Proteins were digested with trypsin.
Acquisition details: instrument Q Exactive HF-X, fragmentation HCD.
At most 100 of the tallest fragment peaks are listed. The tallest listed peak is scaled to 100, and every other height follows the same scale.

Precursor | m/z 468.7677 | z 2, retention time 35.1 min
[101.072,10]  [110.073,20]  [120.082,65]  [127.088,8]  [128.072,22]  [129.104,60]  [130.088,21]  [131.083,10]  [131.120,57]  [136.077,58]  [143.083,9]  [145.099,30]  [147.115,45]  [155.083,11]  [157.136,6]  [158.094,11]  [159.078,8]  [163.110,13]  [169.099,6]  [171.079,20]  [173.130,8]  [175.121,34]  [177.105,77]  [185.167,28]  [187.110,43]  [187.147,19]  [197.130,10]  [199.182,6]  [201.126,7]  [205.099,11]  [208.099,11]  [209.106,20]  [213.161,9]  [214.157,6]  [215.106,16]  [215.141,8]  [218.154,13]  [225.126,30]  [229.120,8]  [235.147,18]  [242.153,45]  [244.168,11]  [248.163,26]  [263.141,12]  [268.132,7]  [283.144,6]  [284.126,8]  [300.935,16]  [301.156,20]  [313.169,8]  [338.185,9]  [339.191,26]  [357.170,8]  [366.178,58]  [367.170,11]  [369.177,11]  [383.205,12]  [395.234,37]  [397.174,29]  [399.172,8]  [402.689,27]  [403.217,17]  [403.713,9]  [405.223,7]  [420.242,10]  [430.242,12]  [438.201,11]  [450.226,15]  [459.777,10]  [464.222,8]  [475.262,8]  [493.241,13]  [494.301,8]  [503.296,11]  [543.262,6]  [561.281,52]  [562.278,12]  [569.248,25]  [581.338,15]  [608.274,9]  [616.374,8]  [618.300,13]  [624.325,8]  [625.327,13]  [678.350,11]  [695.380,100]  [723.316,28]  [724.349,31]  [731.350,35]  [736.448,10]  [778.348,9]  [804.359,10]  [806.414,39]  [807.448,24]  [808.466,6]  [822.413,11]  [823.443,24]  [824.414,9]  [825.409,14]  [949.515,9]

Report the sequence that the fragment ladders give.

The precursor sits at m/z 468.7677 with charge 2+, so the neutral mass is 935.521 Da.

y series read C-terminus first; origin at water plus a proton (19.018):
y1 147.115: +128.097 = K
y2 248.163: +101.048 = T
y3 395.234: +147.071 = F
y4 494.301: +99.067 = V
y5 581.338: +87.037 = S
y6 695.380: +114.042 = N
y7 823.443: +128.063 = Q
Step from the final y ion to the whole peptide (MH+): 113.09 = L/I

LQNSVFTK, calculated mass 935.508 Da, is the peptide that was matched. Telling L from I takes more than these masses.

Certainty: 0.99
Matched peaks: y6 at 695.38; imm F at 120.08; y1-H2O at 129.10; y1 at 147.12; b2 at 242.15; y7-NH3 at 806.41; y3 at 395.23; b2-NH3 at 225.13; y6-H2O++ at 339.19; y2 at 248.16; y7 at 823.44; y1-NH3 at 130.09; int(NSV) at 301.16; y7-H2O++ at 403.22; y5 at 581.34; y6-NH3 at 678.35; imm Q at 101.07; y7-NH3++ at 403.71; b3-H2O at 338.19; y4 at 494.30; int(NSV-H2O) at 283.14; a2 at 214.16